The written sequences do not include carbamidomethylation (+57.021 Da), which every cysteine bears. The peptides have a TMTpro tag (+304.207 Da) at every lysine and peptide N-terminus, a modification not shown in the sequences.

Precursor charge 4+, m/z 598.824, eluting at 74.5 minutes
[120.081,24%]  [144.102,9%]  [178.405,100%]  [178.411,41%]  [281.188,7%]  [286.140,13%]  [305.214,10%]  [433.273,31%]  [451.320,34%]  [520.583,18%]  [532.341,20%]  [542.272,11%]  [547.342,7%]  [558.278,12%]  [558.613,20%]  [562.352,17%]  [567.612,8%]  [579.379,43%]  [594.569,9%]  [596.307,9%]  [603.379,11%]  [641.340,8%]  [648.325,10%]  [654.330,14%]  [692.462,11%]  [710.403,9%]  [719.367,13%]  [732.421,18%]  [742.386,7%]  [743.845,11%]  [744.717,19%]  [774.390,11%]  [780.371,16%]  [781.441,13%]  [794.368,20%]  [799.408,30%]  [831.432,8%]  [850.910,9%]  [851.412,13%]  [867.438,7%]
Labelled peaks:
- y(1) +K, 451.320
- y(2) +Q, 579.379
- y(3) +I, 692.462
- y(11)^2, 774.390
- b(1) +Q, 433.273
- b(2) +V, 532.341
- b(3) +A, 603.379
- b(4) +E, 732.421
- y(2)-17, 562.352
- prec-17^4, 594.569
- intact tag, 305.214
Candidate: QVAELSECIGSALIQK + a calcium ion in place of two protons (+37.947 Da) (site open), fairly high, 90%
Precursor neutral mass: 2391.267 Da

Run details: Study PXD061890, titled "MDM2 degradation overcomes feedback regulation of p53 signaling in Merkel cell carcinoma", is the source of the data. The material is from Homo sapiens. Digestion protease: trypsin. Tandem mass spectra were obtained on Orbitrap Fusion Lumos by means of HCD fragmentation.